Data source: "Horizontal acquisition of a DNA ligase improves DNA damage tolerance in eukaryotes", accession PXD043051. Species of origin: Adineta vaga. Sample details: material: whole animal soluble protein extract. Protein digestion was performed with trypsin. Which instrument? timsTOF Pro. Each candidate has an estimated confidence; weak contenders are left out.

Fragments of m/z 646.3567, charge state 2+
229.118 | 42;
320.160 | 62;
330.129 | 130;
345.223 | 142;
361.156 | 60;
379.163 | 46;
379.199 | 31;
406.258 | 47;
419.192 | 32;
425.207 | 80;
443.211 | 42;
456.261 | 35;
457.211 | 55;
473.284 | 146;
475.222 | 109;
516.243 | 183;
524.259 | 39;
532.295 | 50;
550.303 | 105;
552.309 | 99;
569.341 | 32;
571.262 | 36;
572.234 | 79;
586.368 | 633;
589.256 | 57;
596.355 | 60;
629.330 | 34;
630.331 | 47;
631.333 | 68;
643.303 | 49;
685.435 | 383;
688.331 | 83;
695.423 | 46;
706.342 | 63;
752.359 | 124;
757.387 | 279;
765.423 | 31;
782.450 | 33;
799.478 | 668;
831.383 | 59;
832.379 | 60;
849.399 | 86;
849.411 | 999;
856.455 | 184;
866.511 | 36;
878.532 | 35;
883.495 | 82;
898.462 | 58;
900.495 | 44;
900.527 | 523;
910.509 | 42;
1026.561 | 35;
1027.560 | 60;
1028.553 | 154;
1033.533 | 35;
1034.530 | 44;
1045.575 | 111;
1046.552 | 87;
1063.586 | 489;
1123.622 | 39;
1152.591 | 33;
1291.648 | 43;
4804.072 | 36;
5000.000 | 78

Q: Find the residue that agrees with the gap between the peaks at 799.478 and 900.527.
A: Taking the difference yields 101.049, in agreement with threonine (T), residue mass 101.048.

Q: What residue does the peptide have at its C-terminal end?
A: It is arginine (R).

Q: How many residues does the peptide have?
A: 11 residues in total.

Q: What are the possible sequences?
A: EVYTNVIQGLR
Estimated confidence: 99%
Also possible: -

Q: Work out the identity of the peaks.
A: 229.118 b2, 345.223 y3, 379.163 int(YTN), 456.261 y4-NH3, 473.284 y4, 475.222 b4-H2O, 532.295 y9++, 569.341 y5-NH3, 586.368 y5, 589.256 b5-H2O, 685.435 y6, 688.331 b6-H2O, 706.342 b6, 782.450 y7-NH3, 799.478 y7, 883.495 y8-NH3, 900.527 y8, 1045.575 y9-H2O, 1046.552 y9-NH3, 1063.586 y9
Another precursor seems to contribute: VYGIVQPLEDR, 2+, precursor 644.85. Ions: 320.160 b3, 419.192 y3, 629.330 y5, 757.387 y6, 856.455 y7, 1026.561 y9